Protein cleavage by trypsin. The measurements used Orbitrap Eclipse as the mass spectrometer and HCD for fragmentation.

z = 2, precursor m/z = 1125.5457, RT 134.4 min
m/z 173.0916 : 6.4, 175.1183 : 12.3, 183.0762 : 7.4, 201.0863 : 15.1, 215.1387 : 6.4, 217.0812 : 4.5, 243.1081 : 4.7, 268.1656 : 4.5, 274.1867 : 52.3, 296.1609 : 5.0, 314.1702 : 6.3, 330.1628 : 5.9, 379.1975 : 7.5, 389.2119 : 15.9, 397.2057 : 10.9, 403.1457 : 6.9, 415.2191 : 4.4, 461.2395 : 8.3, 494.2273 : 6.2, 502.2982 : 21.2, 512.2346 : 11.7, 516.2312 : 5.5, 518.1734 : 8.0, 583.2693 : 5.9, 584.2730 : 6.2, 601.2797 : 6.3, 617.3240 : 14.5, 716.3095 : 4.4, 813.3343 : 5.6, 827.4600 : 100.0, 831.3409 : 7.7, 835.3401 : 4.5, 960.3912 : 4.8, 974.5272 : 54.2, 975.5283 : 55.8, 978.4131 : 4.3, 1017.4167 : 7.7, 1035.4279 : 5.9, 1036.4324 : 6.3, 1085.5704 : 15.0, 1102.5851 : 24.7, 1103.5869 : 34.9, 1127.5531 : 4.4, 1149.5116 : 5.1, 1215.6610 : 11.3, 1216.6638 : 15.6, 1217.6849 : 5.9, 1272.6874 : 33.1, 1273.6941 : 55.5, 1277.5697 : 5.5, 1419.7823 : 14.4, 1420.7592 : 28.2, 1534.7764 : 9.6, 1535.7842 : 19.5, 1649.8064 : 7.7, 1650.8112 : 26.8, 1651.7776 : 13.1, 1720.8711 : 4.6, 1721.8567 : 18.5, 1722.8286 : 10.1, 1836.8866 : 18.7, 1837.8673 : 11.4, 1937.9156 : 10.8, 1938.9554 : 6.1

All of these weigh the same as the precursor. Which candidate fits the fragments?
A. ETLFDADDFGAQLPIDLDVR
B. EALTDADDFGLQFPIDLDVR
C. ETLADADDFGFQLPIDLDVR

B.

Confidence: 99%
Peak identities: a2 at 173.0916; y1 at 175.1183; b2-18 at 183.0762; b2 at 201.0863; LT internal at 215.1387; TD internal at 217.0812; y2 at 274.1867; b3-18 at 296.1609; b3 at 314.1702; LTD internal at 330.1628; y3 at 389.2119; b4-18 at 397.2057; TDAD internal at 403.1457; b4 at 415.2191; y4 at 502.2982; b5-18 at 512.2346; b6-18 at 583.2693; b6 at 601.2797; y5 at 617.3240; b7 at 716.3095; b8-18 at 813.3343; y7 at 827.4600; b8 at 831.3409; b9-18 at 960.3912; y8 at 974.5272; y8 13C at 975.5283; b9 at 978.4131; b10-18 at 1017.4167; b10 at 1035.4279; b10 13C at 1036.4324; y9-17 at 1085.5704; y9 at 1102.5851; y10 at 1215.6610; y10 13C at 1216.6638; y11 at 1272.6874; y12 at 1419.7823; y13 at 1534.7764; y14 at 1649.8064; y15 at 1720.8711